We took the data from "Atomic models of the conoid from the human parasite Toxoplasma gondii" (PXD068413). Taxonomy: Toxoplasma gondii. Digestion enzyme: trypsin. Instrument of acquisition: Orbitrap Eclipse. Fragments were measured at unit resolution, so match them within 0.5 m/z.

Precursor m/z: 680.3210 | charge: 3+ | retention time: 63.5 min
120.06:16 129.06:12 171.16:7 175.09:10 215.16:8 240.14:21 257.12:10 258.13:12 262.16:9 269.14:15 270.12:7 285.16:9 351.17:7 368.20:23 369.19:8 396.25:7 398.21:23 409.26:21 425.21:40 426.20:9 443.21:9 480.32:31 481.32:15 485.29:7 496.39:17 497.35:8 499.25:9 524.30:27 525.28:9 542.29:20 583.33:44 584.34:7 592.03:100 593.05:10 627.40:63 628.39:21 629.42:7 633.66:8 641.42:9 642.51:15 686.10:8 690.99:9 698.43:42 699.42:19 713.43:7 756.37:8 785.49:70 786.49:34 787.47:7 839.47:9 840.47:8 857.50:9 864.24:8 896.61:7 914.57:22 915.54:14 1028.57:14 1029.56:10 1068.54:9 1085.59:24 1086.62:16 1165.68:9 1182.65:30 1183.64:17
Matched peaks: 175.09: y1 +R; 262.16: y2 +S; 409.26: y3 +F; 480.32: y4 +A; 627.40: y5 +F; 698.43: y6 +A; 785.49: y7 +S; 914.57: y8 +E; 1028.57: y9 +N; 1085.59: y10 +G; 1182.65: y11 +P; 592.03: y11++; 642.51: y12++ +T; 258.13: b2 +EQ; 443.21: b4 +QG; 542.29: b5 +V; 641.42: b6 +V; 756.37: b7 +D; 857.50: b8 +T; 896.61: y8-H2O; 1068.54: y10-NH3; 690.99: y13-H2O++; 240.14: b2-H2O; 368.20: b3-H2O; 425.21: b4-H2O; 524.30: b5-H2O; 839.47: b8-H2O; 120.06: imm F; 628.39: y5 isotope; 699.42: y6 isotope; 786.49: y7 isotope; 915.54: y8 isotope; 1029.56: y9 isotope; 1086.62: y10 isotope; 1183.64: y11 isotope
Best match: EQQGVVDTPGNESAFAFSR
Assignment confidence: 99%
Formula: C87H131N25O32 | Calculated mass: 2037.9392 Da | Mass error: +1.0 ppm | Intensity explained: 72% | Bond coverage: 16 of 18 | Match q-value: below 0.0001 | Organism: Toxoplasma gondii | Residues whose order the peaks leave open: E1-Q2, Q3-G4